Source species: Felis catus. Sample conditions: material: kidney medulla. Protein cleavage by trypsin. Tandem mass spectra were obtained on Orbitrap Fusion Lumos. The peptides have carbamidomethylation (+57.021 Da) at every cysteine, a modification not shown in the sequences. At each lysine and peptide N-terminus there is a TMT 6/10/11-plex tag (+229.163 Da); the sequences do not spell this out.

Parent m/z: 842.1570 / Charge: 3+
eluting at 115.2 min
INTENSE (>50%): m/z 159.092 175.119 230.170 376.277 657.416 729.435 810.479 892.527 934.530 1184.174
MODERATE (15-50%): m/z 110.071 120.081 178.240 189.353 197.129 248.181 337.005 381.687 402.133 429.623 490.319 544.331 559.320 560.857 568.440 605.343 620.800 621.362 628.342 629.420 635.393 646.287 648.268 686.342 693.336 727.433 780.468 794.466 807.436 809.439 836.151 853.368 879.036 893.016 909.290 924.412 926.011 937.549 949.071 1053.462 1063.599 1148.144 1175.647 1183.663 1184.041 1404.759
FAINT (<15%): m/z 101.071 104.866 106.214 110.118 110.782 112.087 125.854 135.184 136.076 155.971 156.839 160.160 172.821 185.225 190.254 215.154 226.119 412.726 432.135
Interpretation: GLGSLPPLRPQQNPVLPVAGER
Chance of being right: 90%
Not ruled out: n/a
Theoretical neutral mass: 2523.4488 Da
Error: +0.1 ppm
Share of listed intensity explained: 33%
Cleavages seen: 7 of 21
From protein: Methionine--tRNA ligase, cytoplasmic (MARS1, A0ABI7YV69)
Observed mass: 2523.449 Da
Stretches of unproven order: G1-S4, P6-R9, P10-N13, P14-V15, P17-E21
Peak assignments:
175.119 → y1 +R
628.342 → y6
937.549 → y9 +PVL
1404.759 → y13
934.530 → y17++
544.331 → b4
657.416 → b5 +L
560.857 → b9++
794.466 → b13++
892.527 → b15++ +PV
949.071 → b16++ +L
926.011 → y17-NH3++
629.420 → a5
836.151 → p-H2O+++
101.071 → immonium Q
112.087 → immonium R-NH3
230.170 → whole tag